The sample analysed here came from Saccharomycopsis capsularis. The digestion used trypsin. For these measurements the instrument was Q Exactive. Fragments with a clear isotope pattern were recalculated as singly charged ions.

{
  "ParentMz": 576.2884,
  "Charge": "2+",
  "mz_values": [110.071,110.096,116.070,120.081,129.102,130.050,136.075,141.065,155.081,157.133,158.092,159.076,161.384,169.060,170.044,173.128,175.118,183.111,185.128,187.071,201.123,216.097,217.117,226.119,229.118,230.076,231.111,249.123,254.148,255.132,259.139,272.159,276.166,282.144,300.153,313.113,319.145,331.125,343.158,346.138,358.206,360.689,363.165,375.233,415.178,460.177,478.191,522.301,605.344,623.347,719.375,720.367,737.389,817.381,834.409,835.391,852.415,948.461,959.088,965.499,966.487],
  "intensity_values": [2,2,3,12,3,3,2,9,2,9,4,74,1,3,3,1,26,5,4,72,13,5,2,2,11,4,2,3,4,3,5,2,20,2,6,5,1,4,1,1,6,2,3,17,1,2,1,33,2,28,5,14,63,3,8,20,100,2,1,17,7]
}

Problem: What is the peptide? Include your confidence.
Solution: DALDNTFVTR (confident, 99%)

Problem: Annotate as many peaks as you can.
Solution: 175.118 (y1 +R) | 276.166 (y2 +T) | 375.233 (y3 +V) | 522.301 (y4 +F) | 623.347 (y5 +T) | 737.389 (y6 +N) | 852.415 (y7 +D) | 965.499 (y8 +L) | 187.071 (b2 +DA) | 300.153 (b3 +L) | 415.178 (b4 +D) | 158.092 (y1-NH3) | 259.139 (y2-NH3) | 358.206 (y3-NH3) | 719.375 (y6-H2O) | 720.367 (y6-NH3) | 360.689 (y6-NH3 2+) | 834.409 (y7-H2O) | 835.391 (y7-NH3) | 169.060 (b2-H2O) | 282.144 (b3-H2O) | 159.076 (a2) | 272.159 (a3) | 157.133 (AL-CO internal) | 173.128 (VT-CO internal) | 183.111 (VT-H2O internal) | 185.128 (AL internal) | 201.123 (VT internal) | 216.097 (NT internal) | 229.118 (LD internal) | 230.076 (DN internal) | 231.111 (TF-H2O internal) | 249.123 (TF internal) | 313.113 (DNT-H2O internal) | 331.125 (DNT internal) | 343.158 (LDN internal) | 363.165 (NTF internal) | 478.191 (DNTF internal) | 120.081 (imm F)

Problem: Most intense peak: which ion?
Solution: m/z 852.415, ion y7, the last 7 residues (DNTFVTR), charge 1+.